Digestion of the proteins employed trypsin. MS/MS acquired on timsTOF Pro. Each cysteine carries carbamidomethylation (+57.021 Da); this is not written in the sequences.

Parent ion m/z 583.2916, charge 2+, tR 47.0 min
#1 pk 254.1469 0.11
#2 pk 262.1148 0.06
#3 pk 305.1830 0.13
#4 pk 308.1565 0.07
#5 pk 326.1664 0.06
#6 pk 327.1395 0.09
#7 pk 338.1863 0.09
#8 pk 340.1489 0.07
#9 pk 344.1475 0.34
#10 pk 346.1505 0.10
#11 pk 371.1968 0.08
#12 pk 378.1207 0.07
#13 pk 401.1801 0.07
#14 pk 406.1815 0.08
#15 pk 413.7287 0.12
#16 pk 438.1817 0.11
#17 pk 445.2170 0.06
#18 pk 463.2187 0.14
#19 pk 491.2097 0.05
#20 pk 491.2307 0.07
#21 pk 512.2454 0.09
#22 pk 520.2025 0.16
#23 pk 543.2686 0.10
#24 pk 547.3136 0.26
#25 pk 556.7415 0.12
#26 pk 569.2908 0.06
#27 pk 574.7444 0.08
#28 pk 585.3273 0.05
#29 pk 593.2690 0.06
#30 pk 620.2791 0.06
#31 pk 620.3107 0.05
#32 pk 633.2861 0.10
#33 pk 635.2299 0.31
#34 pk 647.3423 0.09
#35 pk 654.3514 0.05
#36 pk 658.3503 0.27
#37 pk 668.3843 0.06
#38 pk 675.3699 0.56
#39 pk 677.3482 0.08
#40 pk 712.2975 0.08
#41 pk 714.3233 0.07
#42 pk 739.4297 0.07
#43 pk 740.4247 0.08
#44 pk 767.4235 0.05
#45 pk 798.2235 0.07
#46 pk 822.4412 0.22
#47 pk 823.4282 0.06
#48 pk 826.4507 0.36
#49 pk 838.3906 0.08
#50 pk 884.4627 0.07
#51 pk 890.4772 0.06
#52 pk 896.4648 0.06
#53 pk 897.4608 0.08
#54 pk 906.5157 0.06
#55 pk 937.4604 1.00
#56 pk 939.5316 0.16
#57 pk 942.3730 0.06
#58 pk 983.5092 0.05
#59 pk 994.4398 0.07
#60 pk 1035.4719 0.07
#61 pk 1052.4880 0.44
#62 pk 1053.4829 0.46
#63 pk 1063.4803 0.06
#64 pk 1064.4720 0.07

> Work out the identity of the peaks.
y8 at 937.46, y6 at 675.37, y9 13C at 1053.48, y9 at 1052.49, b3 at 344.15, y6-NH3 at 658.35, y5 at 547.31, y7 at 822.44, int DFQE at 520.20, a4 at 463.22, y3 at 305.18, y6²⁺ at 338.19, int QEI at 371.20, y9-NH3 at 1035.47, b4 at 491.21

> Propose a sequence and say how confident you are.
IDDFQEITGK (0.99)

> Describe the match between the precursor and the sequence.
Theory gives m/z 583.2904; the error is then +2.0 ppm.

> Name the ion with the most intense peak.
Peak at m/z 937.4604, assigned y8: the last 8 residues (DFQEITGK), charge 1+.

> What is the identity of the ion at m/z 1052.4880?
The signal at m/z 1052.4880 is annotated y9: the last 9 residues (DDFQEITGK), charge 1+.

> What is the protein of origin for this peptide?
ATPase (BKM63_13600, A0A1J7CPH0), residues 555 to 564 (not unique: other genes encoding it, 1).